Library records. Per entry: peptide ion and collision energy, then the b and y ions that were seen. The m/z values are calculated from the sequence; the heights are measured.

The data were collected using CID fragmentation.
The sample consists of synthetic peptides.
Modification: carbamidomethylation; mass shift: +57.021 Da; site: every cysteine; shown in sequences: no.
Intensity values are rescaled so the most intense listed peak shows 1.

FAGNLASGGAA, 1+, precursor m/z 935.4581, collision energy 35
362.167=0.023 y_5
390.177=0.012 b_4
433.204=0.093 y_6
503.261=0.093 b_5
546.288=0.105 y_7
574.298=0.221 b_6
660.331=0.047 y_8
661.330=0.105 b_7
717.353=0.256 y_9
718.352=0.140 b_8
775.373=0.209 b_9
788.390=0.023 y_10
846.410=1.000 b_10

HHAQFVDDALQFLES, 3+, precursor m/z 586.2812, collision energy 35
235.092=0.090 y_2
311.148=0.030 b_5++
348.177=0.040 y_3
360.682=0.160 b_6++
418.196=0.070 b_7++
474.221=0.030 b_4
475.709=0.130 b_8++
495.245=0.110 y_4
511.228=0.300 b_9++
567.770=0.330 b_10++
621.289=0.050 b_5
623.304=0.090 y_5
631.799=0.380 b_11++
705.333=0.340 b_12++
720.358=0.030 b_6
736.388=0.050 y_6
761.875=0.830 b_13++
807.425=0.020 y_7
826.397=1.000 b_14++
835.385=0.010 b_7
922.452=0.020 y_8
1021.449=0.030 b_9
1037.479=0.040 y_9

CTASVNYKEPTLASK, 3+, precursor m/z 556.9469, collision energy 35
234.145=0.050 y_2
262.086=0.050 b_2
305.182=0.010 y_3
308.687=0.020 y_6++
333.123=0.020 b_3
373.208=0.010 y_7++
437.256=0.020 y_8++
518.787=0.060 y_9++
519.314=0.030 y_5
527.237=0.020 b_9++
575.763=0.040 b_10++
616.366=0.140 y_6
625.343=0.040 y_11++
626.287=0.040 b_11++
668.859=0.140 y_12++
704.378=1.000 y_13++
745.409=0.100 y_7
754.901=0.070 y_14++
761.864=0.020 b_14++
873.504=0.020 y_8